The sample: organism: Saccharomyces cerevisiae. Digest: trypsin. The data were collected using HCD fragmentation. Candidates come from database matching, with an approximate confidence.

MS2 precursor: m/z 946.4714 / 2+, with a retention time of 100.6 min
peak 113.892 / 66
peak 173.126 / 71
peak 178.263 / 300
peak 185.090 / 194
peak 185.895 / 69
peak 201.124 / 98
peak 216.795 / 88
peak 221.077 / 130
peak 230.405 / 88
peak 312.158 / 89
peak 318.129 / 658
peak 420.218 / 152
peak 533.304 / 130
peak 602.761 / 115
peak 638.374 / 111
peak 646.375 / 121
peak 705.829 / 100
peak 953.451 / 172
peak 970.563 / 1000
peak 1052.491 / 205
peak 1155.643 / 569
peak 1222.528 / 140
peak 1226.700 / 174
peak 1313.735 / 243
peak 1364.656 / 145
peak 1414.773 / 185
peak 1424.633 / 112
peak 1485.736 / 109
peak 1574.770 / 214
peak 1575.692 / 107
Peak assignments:
221.077 → y2
318.129 → y3
201.124 → b2
1364.656 → b12
312.158 → b3-18
173.126 → a2
Interpretation: VTEFLSMELAKDPIPSD
Probability correct: 85%
Not ruled out: another sequence or form (confidence 15%)
Molecular formula: C84H134N18O29S | Theoretical neutral mass: 1890.9285 Da | Cleavages seen: 4 of 16 | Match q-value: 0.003 | Order not fixed by the main ion series: V1-T2, E3-D12, P13-I14, S16-D17